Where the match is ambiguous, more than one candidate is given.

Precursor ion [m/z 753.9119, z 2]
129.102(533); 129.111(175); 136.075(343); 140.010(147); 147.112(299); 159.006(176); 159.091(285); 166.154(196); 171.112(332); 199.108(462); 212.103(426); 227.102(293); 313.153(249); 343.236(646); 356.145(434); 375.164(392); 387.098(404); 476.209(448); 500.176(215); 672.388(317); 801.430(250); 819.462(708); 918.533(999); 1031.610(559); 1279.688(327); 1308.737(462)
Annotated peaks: 147.112 -> y1 +K; 343.236 -> y3 +PV; 672.388 -> y6 +VET; 819.462 -> y7 +F; 918.533 -> y8 +V; 1031.610 -> y9 +I; 1308.737 -> y11 +NY; 199.108 -> b2 +TP; 313.153 -> b3 +N; 476.209 -> b4 +Y; 129.102 -> y1-H2O; 171.112 -> a2; 212.103 -> int PN; 375.164 -> int PNY; 136.075 -> immonium Y
Rank 1: TPNYIVFVETPVK
ID confidence: 0.99
Alternative assignments: none
Modified residues: none
Elemental formula: C72H111N15O20
Explained intensity: 71%
Order taken from the database: T1-P2, V8-T10, P11-V12

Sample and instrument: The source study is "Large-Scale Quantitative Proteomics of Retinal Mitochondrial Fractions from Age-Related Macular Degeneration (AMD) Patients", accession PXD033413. Biological source: Homo sapiens. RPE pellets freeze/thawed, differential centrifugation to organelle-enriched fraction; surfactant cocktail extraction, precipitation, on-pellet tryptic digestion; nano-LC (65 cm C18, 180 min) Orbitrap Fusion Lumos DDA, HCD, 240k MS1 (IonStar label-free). Experimental condition: material: retinal pigment epithelium, organelle-enriched fraction; clinical group: early AMD (Minnesota Grading System stage 2). Proteolysis was carried out with trypsin. The mass spectrometer used for acquisition was Orbitrap Fusion Lumos.